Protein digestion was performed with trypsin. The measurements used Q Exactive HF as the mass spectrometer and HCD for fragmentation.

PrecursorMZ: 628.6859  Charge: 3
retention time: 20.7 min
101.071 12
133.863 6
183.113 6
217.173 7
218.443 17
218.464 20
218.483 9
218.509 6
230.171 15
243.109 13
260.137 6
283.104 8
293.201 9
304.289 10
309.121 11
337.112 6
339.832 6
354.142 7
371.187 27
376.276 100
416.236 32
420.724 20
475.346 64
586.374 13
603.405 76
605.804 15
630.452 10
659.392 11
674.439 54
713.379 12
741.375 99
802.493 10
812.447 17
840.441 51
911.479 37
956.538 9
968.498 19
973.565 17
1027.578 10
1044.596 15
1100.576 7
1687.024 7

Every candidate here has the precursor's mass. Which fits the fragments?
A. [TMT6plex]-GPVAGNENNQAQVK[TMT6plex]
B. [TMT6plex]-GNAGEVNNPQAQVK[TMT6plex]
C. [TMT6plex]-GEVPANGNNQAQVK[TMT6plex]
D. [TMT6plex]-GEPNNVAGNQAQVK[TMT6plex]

It is D, [TMT6plex]-GEPNNVAGNQAQVK[TMT6plex]. The counts of b and y ions that match are 6 for A, 5 for B, 7 for C and 12 for D.

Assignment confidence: 0.99
Fragment ions: [(101.071, "Imm-Q"), (230.171, "whole tag"), (243.109, "internal NQ"), (376.276, "y1"), (416.236, "b2"), (475.346, "y2"), (586.374, "y3-NH3"), (603.405, "y3"), (674.439, "y4"), (713.379, "a5"), (741.375, "b5"), (802.493, "y5"), (812.447, "a6"), (840.441, "b6"), (911.479, "b7"), (956.538, "y7-NH3"), (968.498, "b8"), (973.565, "y7"), (1027.578, "y8-NH3"), (1044.596, "y8")]